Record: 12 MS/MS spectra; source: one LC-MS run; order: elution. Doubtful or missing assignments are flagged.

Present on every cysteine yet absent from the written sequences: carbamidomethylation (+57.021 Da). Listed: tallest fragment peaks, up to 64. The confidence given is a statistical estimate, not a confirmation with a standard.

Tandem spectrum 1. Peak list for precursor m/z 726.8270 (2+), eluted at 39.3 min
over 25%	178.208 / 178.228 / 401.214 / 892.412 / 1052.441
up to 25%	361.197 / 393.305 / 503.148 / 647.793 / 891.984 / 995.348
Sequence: TGK[+114.0429]CSACNVWR
ID confidence: probable
Modified residues: a diglycine remnant of ubiquitin on K3 | Molecular formula: C58H93N21O19S2 | Calculated mass: 1451.6398 Da | Bonds covered: 4 of 10 | Protein match: Cold shock domain-containing protein E1 (CSDE1, O75534) | Residues: 727-737 | Organism: Homo sapiens | Stretches of unproven order: T1-G2, S5-V9, W10-R11
Matched peaks:
361.20 → y2
892.41 → y7
1052.44 → y8
647.79 → y9^2
401.21 → b3

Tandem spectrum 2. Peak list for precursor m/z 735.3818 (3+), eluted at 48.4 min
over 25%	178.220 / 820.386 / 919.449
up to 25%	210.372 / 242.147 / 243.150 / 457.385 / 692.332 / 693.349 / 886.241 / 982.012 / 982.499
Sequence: IQEFKPSNK[+114.0429]VVQTDETAR
ID confidence: uncertain
Other possibilities: IQEFK[+114.0429]PSNKVVQTDETAR (outside chance)
Positional isomers that this scan does not fully resolve.
Matched peaks, taking the likeliest candidate:
692.33 → y6
820.39 → y7
919.45 → y8
982.01 → y16^2
242.15 → b2

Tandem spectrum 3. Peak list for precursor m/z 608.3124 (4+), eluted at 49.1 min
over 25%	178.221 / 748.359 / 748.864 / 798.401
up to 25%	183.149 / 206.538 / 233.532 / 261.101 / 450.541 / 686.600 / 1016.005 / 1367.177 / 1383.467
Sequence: SPSKPLPEVTDEYK[+114.0429]NDVKNR
ID confidence: outside chance
Other possibilities: SPSKPLPEVTDEYKNDVK[+114.0429]NR (outside chance)
Positional isomers that this scan does not fully resolve.
Matched peaks, taking the likeliest candidate:
748.36 → y11^2
1016.01 → y16^2
748.86 → y11^2 13C

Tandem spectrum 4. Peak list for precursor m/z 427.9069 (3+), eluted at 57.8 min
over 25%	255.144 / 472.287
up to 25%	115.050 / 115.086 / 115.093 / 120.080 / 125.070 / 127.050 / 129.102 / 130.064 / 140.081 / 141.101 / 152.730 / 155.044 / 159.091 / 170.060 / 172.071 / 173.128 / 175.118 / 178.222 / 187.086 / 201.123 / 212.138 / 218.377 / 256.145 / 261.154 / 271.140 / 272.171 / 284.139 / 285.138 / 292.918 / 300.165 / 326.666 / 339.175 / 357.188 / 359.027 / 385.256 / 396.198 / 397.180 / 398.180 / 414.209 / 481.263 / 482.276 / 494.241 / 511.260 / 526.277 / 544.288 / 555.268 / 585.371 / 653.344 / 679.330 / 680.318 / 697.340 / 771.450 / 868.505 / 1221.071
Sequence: GNK[+114.0429]PWISLPR
ID confidence: secure
Modified residues: a diglycine remnant of ubiquitin on K3 | Molecular formula: C58H92N18O15 | Calculated mass: 1280.6990 Da | Bonds covered: 8 of 9 | Stretches of unproven order: G1-N2
Matched peaks:
175.12 → y1
272.17 → y2
385.26 → y3
472.29 → y4
585.37 → y5
771.45 → y6
868.51 → y7
172.07 → b2
414.21 → b3
511.26 → b4
697.34 → b5
255.14 → y2-NH3
155.04 → b2-NH3
396.20 → b3-H2O
397.18 → b3-NH3
679.33 → b5-H2O
680.32 → b5-NH3
173.13 → int IS-CO
201.12 → int IS
256.15 → int PW-CO
284.14 → int PW
357.19 → int NK[+114.0429]
526.28 → int K[+114.0429]PW
159.09 → imm. W

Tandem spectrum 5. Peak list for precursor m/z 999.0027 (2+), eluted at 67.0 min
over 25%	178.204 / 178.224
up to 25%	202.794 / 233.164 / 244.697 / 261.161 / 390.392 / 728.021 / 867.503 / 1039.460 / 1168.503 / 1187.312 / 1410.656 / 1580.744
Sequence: IFVGGIK[+114.0429]EDTEEYNLR
ID confidence: probable
Modified residues: a diglycine remnant of ubiquitin on K7 | Molecular formula: C88H137N23O30 | Calculated mass: 1995.9902 Da | Bonds covered: 4 of 15 | Protein match: Heterogeneous nuclear ribonucleoprotein A3 (HNRNPA3, P51991) | Residues: 128-143 | Organism: Homo sapiens | Stretches of unproven order: I1-F2, V3-G4, G5-K7, D9-R16
Matched peaks:
1039.46 → y8
1168.50 → y9
1580.74 → y12
261.16 → b2
233.16 → a2

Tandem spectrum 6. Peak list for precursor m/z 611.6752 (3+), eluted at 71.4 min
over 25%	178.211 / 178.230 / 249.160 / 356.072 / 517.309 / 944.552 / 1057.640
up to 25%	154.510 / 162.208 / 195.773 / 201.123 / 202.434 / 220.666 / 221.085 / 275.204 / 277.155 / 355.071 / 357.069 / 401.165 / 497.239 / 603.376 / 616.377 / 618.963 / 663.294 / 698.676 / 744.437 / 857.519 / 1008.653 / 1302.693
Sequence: IYVDDGLISLQVK[+114.0429]QK
ID confidence: probable
Modified residues: a diglycine remnant of ubiquitin on K13 | Molecular formula: C82H137N21O26 | Calculated mass: 1832.0044 Da | Bonds covered: 8 of 14 | Protein match: Pyruvate kinase PKM (PKM, P14618) | Residues: 174-188 | Organism: Homo sapiens | Stretches of unproven order: I1-Y2, V3-G6, K13-K15
Matched peaks:
517.31 → y3
616.38 → y4
744.44 → y5
857.52 → y6
944.55 → y7
1057.64 → y8
277.16 → b2
663.29 → b6
249.16 → a2
201.12 → int IS
401.17 → int DDGL

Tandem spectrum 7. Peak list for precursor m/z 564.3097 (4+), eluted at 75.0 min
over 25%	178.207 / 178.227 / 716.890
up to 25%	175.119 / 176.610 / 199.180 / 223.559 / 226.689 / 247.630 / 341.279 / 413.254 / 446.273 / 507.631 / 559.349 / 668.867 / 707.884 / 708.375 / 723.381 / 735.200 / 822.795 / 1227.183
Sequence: GK[+114.0429]LFYVPQRPYMTLGTLR
ID confidence: probable
Modified residues: a diglycine remnant of ubiquitin on K2 | Molecular formula: C104H164N28O26S | Calculated mass: 2253.2092 Da | Bonds covered: 6 of 17 | Protein match: ATP-binding cassette sub-family D member 3 (ABCD3, P28288) | Residues: 503-520 | Organism: Homo sapiens | Stretches of unproven order: G1-L3, F4-Y5, P7-T13, G15-L17
Matched peaks:
175.12 → y1
446.27 → y4
559.35 → y5
716.89 → y12^2
413.25 → b3
723.38 → b5
707.88 → y12-H2O^2
708.38 → y12-NH3^2

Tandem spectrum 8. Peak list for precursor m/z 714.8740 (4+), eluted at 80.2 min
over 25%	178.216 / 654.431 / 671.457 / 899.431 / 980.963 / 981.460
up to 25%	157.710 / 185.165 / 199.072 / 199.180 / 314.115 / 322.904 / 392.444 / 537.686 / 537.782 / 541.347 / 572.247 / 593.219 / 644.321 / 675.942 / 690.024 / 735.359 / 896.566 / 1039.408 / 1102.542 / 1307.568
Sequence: RGILTLK[+114.0429]YPIEHGIITNWDDMEK
ID confidence: uncertain
Matched peaks:
899.43 → y15^2
980.96 → y16^2
541.35 → b5
654.43 → b6
896.57 → b7
981.46 → y16^2 13C

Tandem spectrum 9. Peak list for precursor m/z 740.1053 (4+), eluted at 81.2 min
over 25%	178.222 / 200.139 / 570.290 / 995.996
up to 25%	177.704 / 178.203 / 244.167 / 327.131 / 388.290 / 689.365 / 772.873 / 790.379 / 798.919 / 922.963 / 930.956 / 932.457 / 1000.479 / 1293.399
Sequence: K[+114.0429]WQFVEKLQDLDTDYGSGYPNDPK
ID confidence: uncertain
Other possibilities: KWQFVEK[+114.0429]LQDLDTDYGSGYPNDPK (outside chance)
Positional isomers that this scan does not fully resolve.
Matched peaks, taking the likeliest candidate:
244.17 → y2
570.29 → y5
790.38 → y7
932.46 → b6
930.96 → b14^2
327.13 → int PND

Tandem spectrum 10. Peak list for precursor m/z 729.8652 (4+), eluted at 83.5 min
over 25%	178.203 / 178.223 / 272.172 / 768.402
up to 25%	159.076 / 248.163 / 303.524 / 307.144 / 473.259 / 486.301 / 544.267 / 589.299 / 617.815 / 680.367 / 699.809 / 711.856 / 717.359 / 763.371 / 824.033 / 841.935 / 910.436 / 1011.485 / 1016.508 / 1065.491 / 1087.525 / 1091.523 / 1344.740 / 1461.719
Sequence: VMK[+114.0429]GVDDLDFFIGDEAIEKPTYATK
ID confidence: probable
Modified residues: a diglycine remnant of ubiquitin on K3 | Molecular formula: C131H202N30O43S | Calculated mass: 2915.4263 Da | Bonds covered: 8 of 24 | Protein match: Actin-related protein 3 (ACTR3, P61158) | Residues: 51-75 | Organism: Homo sapiens | Stretches of unproven order: V1-K3, G4-V5, D6-D9, G13-K19, P20-A23, T24-K25
Matched peaks:
248.16 → y2
680.37 → y6
711.86 → y13^2
768.40 → y14^2
841.94 → y15^2
763.37 → y20^3
473.26 → b3
1087.53 → b9
544.27 → b9^2

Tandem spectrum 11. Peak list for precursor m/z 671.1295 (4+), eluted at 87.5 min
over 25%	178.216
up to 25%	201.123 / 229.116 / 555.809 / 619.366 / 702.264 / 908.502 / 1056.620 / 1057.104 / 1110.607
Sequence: EVMPLLLAYLK[+114.0429]SVPLGHTHHLAK
ID confidence: uncertain
Matched peaks:
1110.61 → y10
555.81 → y10^2
1056.62 → y18^2
229.12 → b2
201.12 → a2

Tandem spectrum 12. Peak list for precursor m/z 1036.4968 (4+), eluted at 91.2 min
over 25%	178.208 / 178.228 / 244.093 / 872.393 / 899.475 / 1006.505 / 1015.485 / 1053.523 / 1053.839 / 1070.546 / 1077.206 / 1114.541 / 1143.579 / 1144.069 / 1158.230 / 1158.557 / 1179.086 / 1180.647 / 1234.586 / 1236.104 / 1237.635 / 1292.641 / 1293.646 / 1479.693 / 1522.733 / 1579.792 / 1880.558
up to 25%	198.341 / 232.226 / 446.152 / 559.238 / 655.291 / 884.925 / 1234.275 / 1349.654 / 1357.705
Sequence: LSDQDLDQALSDEELNAFQK[+114.0429]SCFGHPLAPQALEDVK
ID confidence: probable
Modified residues: a diglycine remnant of ubiquitin on K20 | Molecular formula: C178H276N48O64S | Calculated mass: 4141.9539 Da | Bonds covered: 9 of 35 | Protein match: Mitochondrial Rho GTPase 2 (RHOT2, Q8IXI1) | Residues: 195-230 | Organism: Homo sapiens | Stretches of unproven order: L1-D5, L6-L10, S11-E14, F18-K20, S21-H25, P26-A28, P29-K36
Matched peaks:
899.48 → y8
1180.65 → y11
884.93 → y16^2
1143.58 → y19^2
1179.09 → y20^2
1236.10 → y21^2
1292.64 → y22^2
1522.73 → y26^2
1015.49 → y26^3
559.24 → b5
1357.71 → y13-NH3
655.29 → b6-NH3
446.15 → int SDQD

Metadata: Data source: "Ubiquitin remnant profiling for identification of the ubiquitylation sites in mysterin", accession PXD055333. Sample from Homo sapiens. Recorded for this sample: strain: HEK293T; material: cells; genotype: mysterin RING finger and RZ finger mutant (H4014N/H4509A) overexpression; extract: K-ε-GG ubiquitin remnant peptide enrichment. Digestion protease: trypsin. For these measurements the instrument was Orbitrap Fusion Lumos and fragmentation was done by HCD.